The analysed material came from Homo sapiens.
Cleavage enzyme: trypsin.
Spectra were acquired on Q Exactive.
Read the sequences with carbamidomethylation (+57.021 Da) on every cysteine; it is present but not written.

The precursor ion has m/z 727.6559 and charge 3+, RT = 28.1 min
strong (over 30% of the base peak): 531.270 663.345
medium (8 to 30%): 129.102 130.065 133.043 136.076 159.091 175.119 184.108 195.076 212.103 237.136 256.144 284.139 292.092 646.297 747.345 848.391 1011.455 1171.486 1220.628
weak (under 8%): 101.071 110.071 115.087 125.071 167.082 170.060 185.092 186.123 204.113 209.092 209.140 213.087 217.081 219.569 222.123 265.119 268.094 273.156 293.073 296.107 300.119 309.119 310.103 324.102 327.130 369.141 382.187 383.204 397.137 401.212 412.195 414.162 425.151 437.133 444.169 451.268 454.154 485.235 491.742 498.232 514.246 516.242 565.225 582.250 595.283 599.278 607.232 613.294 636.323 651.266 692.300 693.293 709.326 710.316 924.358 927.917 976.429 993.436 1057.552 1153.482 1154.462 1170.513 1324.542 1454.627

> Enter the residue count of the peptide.
Length: 18 residues.

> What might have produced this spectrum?
  NPDSGKQPWCYTTDPCVR | firm, 99%

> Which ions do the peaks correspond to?
imm Q (101.071) | imm C(cam) (133.043) | imm Y (136.076) | imm W (159.091) | y1 (175.119) | a2 (184.108) | int. PD-28 (185.092) | int. GK (186.123) | b2-17 (195.076) | b2 (212.103) | int. PD (213.087) | int. TD (217.081) | int. PW-28 (256.144) | int. YT (265.119) | int. SGK (273.156) | int. PW (284.139) | int. CY-28 (296.107) | int. PDS (300.119) | b3-18 (309.119) | b3-17 (310.103) | int. CY (324.102) | b3 (327.130) | b4-17 (397.137) | int. SGKQ (401.212) | int. QPW (412.195) | b4 (414.162) | int. CYT (425.151) | int. PWC (444.169) | b5-17 (454.154) | int. PDSGK (485.235) | y4-17 (514.246) | y4 (531.270) | b6-17 (582.250) | b6 (599.278) | int. PWCY (607.232) | int. PDSGKQ (613.294) | y5 (646.297) | b7-18 (709.326) | b7-17 (710.316) | y6 (747.345) | y7 (848.391) | y15^2 (927.917) | y16-18^2 (976.429) | b9-17 (993.436) | y8 (1011.455) | b10-17 (1153.482) | y9-17 (1154.462) | y9 (1171.486) | y11 (1454.627)

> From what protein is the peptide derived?
Apolipoprotein(a) (LPA, P08519), residues 1553 to 1570.